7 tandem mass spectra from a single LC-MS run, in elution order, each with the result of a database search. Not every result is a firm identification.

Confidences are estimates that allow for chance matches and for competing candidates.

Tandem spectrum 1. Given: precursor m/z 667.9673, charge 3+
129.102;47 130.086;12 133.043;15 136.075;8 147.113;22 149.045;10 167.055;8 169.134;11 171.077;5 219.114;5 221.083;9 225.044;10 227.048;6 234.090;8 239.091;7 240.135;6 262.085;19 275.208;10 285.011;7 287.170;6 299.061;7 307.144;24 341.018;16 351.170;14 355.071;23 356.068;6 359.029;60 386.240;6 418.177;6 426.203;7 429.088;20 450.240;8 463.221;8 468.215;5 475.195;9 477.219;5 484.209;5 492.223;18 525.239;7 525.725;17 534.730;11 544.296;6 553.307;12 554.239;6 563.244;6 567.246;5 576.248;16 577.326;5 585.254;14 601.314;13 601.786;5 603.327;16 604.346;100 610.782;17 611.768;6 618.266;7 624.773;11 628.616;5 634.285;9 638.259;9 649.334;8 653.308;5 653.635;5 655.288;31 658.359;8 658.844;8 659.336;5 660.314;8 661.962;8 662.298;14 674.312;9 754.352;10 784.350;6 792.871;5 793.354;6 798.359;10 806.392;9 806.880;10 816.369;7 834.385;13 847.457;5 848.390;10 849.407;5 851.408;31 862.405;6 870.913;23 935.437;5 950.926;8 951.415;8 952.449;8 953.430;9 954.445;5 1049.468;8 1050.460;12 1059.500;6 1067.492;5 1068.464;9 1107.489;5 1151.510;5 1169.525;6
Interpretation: TC[+57.0215]EARPTHD[-18.0106]TPVYGQC[+57.0215]K
Probability correct: 60%
Alternatives: TC[+57.0215]EARPTHDT[-18.0106]PVYGQC[+57.0215]K [25%]
The site of the modification is ambiguous.
From protein: Cystatin fetuin-B-type domain-containing protein (A0A8P4G3X5)
Fragment annotation for the first candidate: 129.102 [y1-H2O], 130.086 [y1-NH3], 133.043 [C(cam) immonium], 136.075 [Y immonium], 147.113 [y1], 234.090 [a2], 262.085 [b2], 307.144 [y2], 418.177 [y3-NH3], 426.203 [y7 2+], 468.215 [b8-H2O 2+], 475.195 [y4-NH3], 477.219 [b8 2+], 492.223 [y4], 525.239 [y9 2+], 525.725 [b9 2+], 567.246 [b10-H2O 2+], 576.248 [b10 2+], 585.254 [y10-NH3 2+], 618.266 [b5], 624.773 [b11 2+], 634.285 [y16 3+], 638.259 [y5-NH3], 655.288 [y5], 661.962 [precursor-H2O 3+], 662.298 [precursor-NH3 3+], 674.312 [b12 2+], 754.352 [y6], 784.350 [b14 2+], 798.359 [b7-H2O], 806.392 [y14 2+], 816.369 [b7], 834.385 [y7-NH3], 848.390 [b15 2+], 851.408 [y7], 862.405 [y15-NH3 2+], 870.913 [y15 2+], 935.437 [y8-NH3], 950.926 [y16 2+], 952.449 [y8], 953.430 [b8], 1049.468 [y9], 1050.460 [b9], 1151.510 [b10], 1169.525 [y10-NH3]

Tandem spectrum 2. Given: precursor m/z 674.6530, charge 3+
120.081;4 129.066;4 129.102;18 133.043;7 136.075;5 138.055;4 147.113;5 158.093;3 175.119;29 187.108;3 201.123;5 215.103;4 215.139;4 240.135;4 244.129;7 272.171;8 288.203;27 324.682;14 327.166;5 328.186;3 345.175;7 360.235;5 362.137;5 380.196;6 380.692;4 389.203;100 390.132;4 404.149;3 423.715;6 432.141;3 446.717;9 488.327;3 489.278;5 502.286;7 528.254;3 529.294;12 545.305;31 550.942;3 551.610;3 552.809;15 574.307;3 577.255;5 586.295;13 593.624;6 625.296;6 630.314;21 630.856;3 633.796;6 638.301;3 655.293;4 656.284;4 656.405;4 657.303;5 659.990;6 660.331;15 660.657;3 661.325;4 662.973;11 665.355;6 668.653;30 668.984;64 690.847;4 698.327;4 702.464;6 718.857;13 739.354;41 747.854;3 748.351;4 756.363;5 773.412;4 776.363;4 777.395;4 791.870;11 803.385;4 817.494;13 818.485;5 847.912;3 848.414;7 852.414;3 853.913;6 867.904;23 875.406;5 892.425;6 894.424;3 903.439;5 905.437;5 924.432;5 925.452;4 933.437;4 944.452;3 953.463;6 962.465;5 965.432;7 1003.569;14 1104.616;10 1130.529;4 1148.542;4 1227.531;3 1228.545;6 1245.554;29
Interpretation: QNERVEITC[+57.0215]N[+0.9840]EGYRPR
Probability correct: 99%
Mass error: -0.7 ppm; From protein: Sushi domain-containing protein (A0A8C4NNZ1)
Fragment annotation: 133.043 [C(cam) immonium], 136.075 [Y immonium], 158.093 [y1-NH3], 175.119 [y1], 215.139 [int IT], 272.171 [y2], 324.682 [y5 2+], 380.196 [y6-H2O 2+], 380.692 [y6-NH3 2+], 389.203 [y6 2+], 446.717 [y7 2+], 528.254 [b4], 550.942 [y13 3+], 574.307 [y4-NH3], 577.255 [y9 2+], 633.796 [y10 2+], 668.653 [precursor-H2O 3+], 668.984 [precursor-NH3 3+], 698.327 [y11 2+], 747.854 [y12 2+], 748.351 [y12 2+ isotope], 756.363 [b6], 777.395 [y6], 852.414 [b7-NH3], 875.406 [y7-NH3], 892.425 [y7], 924.432 [b15 2+], 953.463 [b8-NH3], 1130.529 [b9], 1227.531 [b10-H2O], 1245.554 [b10]

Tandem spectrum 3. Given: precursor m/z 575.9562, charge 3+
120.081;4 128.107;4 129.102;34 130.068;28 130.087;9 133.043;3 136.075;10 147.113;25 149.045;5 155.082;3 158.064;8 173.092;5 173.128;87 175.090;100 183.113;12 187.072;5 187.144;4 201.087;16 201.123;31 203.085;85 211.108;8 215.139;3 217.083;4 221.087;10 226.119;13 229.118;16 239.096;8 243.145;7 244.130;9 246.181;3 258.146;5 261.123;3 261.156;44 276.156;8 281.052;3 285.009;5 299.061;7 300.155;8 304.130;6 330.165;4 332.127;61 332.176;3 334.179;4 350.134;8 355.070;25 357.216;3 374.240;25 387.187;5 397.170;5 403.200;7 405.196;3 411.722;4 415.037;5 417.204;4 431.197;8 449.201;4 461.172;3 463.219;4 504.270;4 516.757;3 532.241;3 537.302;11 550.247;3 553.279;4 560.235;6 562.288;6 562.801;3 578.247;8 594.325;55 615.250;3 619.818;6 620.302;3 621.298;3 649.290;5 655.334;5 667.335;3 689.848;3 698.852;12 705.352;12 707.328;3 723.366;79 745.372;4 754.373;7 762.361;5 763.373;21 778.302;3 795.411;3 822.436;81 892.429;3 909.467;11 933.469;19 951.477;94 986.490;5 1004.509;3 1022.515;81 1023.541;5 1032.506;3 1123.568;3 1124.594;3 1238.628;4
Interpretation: TVESANTIN[+0.9840]KYVEEK
Probability correct: 50%
Alternatives: TVESAN[+0.9840]TINKYVEEK [10%]
The site of the modification is ambiguous.
Fragment annotation for the first candidate: 129.102 [y1-H2O], 130.068 [y2-NH3 2+], 130.087 [y1-NH3], 136.075 [Y immonium], 147.113 [y1], 173.128 [a2], 183.113 [b2-H2O], 201.123 [b2], 258.146 [y2-H2O], 276.156 [y2], 330.165 [b3], 357.216 [int IN[+0.9840]K], 387.187 [y3-H2O], 405.196 [y3], 417.204 [b4], 504.270 [y4], 562.801 [y9 2+], 619.818 [y10 2+], 655.334 [y11 2+], 667.335 [y5], 689.848 [y12-H2O 2+], 698.852 [y12 2+], 754.373 [y13-H2O 2+], 763.373 [y13 2+], 795.411 [y6], 892.429 [y7-H2O], 1023.541 [y8], 1124.594 [y9], 1238.628 [y10]

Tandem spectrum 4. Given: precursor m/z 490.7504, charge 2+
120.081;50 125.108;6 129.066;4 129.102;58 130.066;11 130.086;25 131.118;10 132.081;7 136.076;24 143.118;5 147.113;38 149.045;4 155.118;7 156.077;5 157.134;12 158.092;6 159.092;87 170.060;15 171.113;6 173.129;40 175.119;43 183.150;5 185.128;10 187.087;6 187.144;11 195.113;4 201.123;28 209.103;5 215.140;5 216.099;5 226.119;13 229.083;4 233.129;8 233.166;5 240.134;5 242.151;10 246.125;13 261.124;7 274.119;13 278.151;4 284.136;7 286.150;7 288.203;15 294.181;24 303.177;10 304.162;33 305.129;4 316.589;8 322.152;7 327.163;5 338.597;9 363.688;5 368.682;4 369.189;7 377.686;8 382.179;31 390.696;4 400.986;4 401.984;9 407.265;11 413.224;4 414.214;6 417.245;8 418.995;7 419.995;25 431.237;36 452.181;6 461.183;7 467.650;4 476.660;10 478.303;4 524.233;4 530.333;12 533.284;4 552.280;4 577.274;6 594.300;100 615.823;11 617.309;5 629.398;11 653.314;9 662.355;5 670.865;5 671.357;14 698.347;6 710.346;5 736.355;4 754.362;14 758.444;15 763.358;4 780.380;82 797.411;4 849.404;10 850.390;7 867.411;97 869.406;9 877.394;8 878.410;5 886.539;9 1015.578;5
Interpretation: LSWYQQR
Probability correct: 99%
Mass error: -1.3 ppm; Cleavage: one end was not made by the enzyme
Fragment annotation: 136.076 [Y immonium], 158.092 [y1-NH3], 159.092 [W immonium], 173.129 [a2], 175.119 [y1], 201.123 [b2], 246.125 [int SW-CO], 274.119 [int SW], 286.150 [y2-NH3], 303.177 [y2], 369.189 [b3-H2O], 382.179 [y5-NH3 2+], 390.696 [y5 2+], 413.224 [y3-H2O], 414.214 [y3-NH3], 431.237 [y3], 577.274 [y4-NH3], 594.300 [y4], 763.358 [y5-NH3], 780.380 [y5], 849.404 [y6-H2O], 850.390 [y6-NH3], 867.411 [y6]

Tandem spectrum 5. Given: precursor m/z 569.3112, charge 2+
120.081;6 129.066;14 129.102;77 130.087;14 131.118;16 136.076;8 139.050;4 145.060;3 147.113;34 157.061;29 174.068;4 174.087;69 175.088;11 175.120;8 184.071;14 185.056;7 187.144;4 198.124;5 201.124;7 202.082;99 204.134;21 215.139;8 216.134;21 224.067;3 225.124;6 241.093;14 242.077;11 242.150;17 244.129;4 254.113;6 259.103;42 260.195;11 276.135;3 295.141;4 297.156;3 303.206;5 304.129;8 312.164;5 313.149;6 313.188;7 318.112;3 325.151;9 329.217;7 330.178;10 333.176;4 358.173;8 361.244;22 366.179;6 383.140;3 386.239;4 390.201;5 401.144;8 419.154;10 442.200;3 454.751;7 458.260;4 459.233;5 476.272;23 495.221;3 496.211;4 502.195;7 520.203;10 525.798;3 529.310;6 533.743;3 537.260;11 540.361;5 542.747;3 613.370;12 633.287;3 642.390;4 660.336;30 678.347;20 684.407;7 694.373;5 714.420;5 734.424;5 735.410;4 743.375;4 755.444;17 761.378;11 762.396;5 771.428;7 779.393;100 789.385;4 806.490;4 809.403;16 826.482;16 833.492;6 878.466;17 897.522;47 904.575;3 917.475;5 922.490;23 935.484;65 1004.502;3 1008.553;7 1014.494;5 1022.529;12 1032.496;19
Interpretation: SKIDFTLEGK
Probability correct: 90%
Mass error: +0.1 ppm; From protein: Biotinidase (A0A8C4ELY3); Cleavage: one end was not made by the enzyme
Fragment annotation: 120.081 [F immonium], 129.102 [y1-H2O], 130.087 [y1-NH3], 147.113 [y1], 198.124 [b2-H2O], 204.134 [y2], 216.134 [b2], 329.217 [b3], 333.176 [y3], 459.233 [b8-NH3 2+], 525.798 [y9 2+], 694.373 [y6], 809.403 [y7], 922.490 [y8]

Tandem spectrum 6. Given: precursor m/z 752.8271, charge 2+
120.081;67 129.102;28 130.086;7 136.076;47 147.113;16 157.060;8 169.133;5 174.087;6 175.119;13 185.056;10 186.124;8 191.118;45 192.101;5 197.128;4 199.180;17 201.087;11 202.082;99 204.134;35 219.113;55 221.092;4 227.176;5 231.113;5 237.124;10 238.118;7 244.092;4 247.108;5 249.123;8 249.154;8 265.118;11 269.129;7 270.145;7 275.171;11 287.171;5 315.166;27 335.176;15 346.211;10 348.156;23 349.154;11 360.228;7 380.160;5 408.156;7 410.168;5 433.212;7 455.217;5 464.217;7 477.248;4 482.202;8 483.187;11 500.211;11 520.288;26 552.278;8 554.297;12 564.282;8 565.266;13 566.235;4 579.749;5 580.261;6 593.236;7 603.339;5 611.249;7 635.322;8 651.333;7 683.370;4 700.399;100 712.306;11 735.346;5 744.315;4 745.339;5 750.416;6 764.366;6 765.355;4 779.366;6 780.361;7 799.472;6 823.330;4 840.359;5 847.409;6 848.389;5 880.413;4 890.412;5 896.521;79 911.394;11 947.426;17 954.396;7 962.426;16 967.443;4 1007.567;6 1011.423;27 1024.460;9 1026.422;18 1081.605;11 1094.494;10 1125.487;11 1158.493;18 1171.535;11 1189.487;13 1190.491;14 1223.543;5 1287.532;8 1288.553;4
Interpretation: SNLYDM[+15.9949]EASMAAGK via the M+1 peak
Probability correct: 99%
From protein: Vitellogenin domain-containing protein (apobb.1, A0A8C4GX89)
Fragment annotation: 129.102 [y1-H2O], 130.086 [y1-NH3], 136.076 [Y immonium], 147.113 [y1], 174.087 [a2], 185.056 [b2-NH3], 186.124 [y2-H2O], 202.082 [b2], 204.134 [y2], 275.171 [y3], 287.171 [a3], 315.166 [b3], 346.211 [y4], 477.248 [y5], 564.282 [y6], 635.322 [y7], 764.366 [y8], 911.394 [y9], 962.426 [y10-CH4SO], 1026.422 [y10], 1125.487 [y11-CH4SO], 1189.487 [y11], 1190.491 [y11 isotope]

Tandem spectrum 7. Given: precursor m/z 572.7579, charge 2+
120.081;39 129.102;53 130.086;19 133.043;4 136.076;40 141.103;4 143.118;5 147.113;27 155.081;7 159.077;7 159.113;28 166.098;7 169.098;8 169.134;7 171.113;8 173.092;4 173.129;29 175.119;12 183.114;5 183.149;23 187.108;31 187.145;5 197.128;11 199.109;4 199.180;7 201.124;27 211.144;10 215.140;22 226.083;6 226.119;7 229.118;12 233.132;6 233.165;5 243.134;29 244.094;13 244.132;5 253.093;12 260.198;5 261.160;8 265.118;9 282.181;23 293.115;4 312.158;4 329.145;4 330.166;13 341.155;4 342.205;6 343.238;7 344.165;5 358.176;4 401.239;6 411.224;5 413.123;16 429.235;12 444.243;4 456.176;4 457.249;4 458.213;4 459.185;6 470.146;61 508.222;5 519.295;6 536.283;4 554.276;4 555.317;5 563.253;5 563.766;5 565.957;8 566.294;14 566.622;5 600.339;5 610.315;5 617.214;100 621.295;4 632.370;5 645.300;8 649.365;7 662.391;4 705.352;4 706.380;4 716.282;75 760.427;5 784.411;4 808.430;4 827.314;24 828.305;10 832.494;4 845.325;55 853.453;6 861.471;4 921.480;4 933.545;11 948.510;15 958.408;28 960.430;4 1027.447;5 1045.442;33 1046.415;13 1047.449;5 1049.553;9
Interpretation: VSLEVFGC[+57.0215]D[-18.0106]H
Probability correct: 90%
Mass error: -0.6 ppm
Fragment annotation: 120.081 [F immonium], 133.043 [C(cam) immonium], 159.113 [a2], 169.098 [b2-H2O], 173.129 [int SL-CO], 183.114 [int SL-H2O], 187.108 [b2], 201.124 [int SL], 215.140 [int LE-CO], 229.118 [int EV], 243.134 [int LE], 253.093 [y2], 282.181 [b3-H2O], 330.166 [int SLE], 342.205 [int LEV], 401.239 [a4], 411.224 [b4-H2O], 413.123 [y3], 429.235 [b4], 470.146 [y4], 617.214 [y5], 716.282 [y6], 827.314 [y7-H2O], 845.325 [y7], 958.408 [y8], 1045.442 [y9]

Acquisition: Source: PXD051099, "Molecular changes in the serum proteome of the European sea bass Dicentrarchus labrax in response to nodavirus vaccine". The material is from Dicentrarchus labrax. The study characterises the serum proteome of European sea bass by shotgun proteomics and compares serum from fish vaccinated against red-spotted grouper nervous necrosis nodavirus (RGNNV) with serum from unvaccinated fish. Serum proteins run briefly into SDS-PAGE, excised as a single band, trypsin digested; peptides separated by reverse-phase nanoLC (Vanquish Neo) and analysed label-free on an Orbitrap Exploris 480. Digestion: trypsin. The instrument was Orbitrap Exploris 480.